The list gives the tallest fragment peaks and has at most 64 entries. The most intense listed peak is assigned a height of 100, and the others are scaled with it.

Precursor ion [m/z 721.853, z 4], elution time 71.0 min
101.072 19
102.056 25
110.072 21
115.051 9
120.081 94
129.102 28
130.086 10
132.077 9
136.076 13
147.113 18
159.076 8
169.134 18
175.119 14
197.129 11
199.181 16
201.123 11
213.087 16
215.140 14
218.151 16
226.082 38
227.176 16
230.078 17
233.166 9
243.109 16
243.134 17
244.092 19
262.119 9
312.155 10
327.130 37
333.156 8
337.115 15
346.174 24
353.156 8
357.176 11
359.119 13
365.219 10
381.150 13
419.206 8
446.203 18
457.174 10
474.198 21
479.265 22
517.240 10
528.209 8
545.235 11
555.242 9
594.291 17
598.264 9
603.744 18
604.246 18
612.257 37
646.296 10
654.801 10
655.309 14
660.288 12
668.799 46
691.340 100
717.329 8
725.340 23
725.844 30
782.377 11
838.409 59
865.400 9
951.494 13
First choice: DAGHKC(cam)PVDNEILLENQLFPDNFAK 99%
Mods: carbamidomethylation on C6
Calculated mass: 2883.3861 Da
Protein: TNF receptor-associated factor 6 (TRAF6, Q9Y4K3)
Residues: 100-124
Species: Homo sapiens
Order not shown by the fragments: D1-G3, K5-V8, D9-E11, L14-Q17
Peak annotations:
101.072 19 Q immonium
102.056 25 E immonium
110.072 21 H immonium
115.051 9 ?
120.081 94 F immonium
129.102 28 y1-H2O
130.086 10 y1-NH3
132.077 9 ?
136.076 13 ?
147.113 18 y1
159.076 8 a2
169.134 18 internal PV-CO
175.119 14 ?
197.129 11 internal PV
199.181 16 internal IL-CO
201.123 11 y2-NH3
213.087 16 internal PD
215.140 14 internal EI-CO
218.151 16 y2
226.082 38 b3-H2O
227.176 16 internal IL
230.078 17 internal DN
233.166 9 ?
243.109 16 internal NQ
243.134 17 internal EI
244.092 19 b3
262.119 9 internal NF
312.155 10 internal PVD
327.130 37 internal PDN
333.156 8 internal NFA
337.115 15 ?
346.174 24 y6(2+)
353.156 8 a4
357.176 11 internal NEI
359.119 13 internal DNE
365.219 10 y3
381.150 13 b4
419.206 8 ?
446.203 18 b12(3+)
457.174 10 ?
474.198 21 internal FPDN
479.265 22 y4
517.240 10 ?
528.209 8 ?
545.235 11 internal PDNFA
555.242 9 internal PVDNE
594.291 17 y5
598.264 9 ?
603.744 18 b11-NH3(2+)
604.246 18 b11-NH3(2+) M+1
612.257 37 b11(2+)
646.296 10 ?
654.801 10 ?
655.309 14 ?
660.288 12 b12-NH3(2+)
668.799 46 b12(2+)
691.340 100 y6
717.329 8 ?
725.340 23 b13(2+)
725.844 30 b13(2+) M+1
782.377 11 ?
838.409 59 y7
865.400 9 b8
951.494 13 y8

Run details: In terms of species, the sample is from Homo sapiens. Cytoplasmic protein fraction of SW480 cells; shotgun bottom-up proteomics on a Q Exactive. Experimental condition: strain: SW480; material: cells; health: colon carcinoma; treatment: KP1339; extract: cytoplasmic fraction; method: Q Exactive shotgun proteomics. The proteins underwent trypsin digestion. Method used for fragmentation: HCD.